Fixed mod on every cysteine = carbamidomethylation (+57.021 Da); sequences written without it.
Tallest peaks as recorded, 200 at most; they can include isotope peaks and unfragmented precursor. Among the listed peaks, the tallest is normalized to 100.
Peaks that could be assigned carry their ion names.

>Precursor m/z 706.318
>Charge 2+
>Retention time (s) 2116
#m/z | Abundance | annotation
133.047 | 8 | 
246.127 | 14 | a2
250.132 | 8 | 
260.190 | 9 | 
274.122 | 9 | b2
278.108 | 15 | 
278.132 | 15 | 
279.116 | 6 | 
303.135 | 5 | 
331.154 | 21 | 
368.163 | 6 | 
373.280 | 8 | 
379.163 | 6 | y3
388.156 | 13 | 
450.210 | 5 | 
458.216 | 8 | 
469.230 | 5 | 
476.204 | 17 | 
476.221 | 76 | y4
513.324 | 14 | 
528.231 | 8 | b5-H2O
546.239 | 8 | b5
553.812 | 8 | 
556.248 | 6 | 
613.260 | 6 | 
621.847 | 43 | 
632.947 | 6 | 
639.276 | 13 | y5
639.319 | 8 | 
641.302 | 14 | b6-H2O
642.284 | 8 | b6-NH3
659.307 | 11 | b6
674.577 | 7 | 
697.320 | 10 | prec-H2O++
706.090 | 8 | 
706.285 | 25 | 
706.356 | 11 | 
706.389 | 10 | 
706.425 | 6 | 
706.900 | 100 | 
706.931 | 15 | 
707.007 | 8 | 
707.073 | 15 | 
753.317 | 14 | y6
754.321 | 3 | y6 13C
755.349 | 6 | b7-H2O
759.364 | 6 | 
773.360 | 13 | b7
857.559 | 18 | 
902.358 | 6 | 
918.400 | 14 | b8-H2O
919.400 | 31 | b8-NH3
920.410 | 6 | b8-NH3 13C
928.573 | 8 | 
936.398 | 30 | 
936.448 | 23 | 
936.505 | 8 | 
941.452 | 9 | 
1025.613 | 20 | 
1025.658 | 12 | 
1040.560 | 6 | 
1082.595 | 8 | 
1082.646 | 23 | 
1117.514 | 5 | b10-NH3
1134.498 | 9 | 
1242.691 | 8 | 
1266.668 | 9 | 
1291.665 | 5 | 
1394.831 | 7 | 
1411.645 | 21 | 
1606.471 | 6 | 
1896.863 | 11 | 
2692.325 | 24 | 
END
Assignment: CINGTINYPTCV, probability 0.99
Monoisotopic mass: 1410.6272 Da; Observed mass: 1410.621 Da; Residues whose order the peaks leave open: C1-I2, N3-T5, T10-V12

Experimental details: In terms of species, the sample is from Mus musculus. The sample: material: urine. Proteolysis: trypsin. The experiment used TripleTOF 5600 as its mass spectrometer.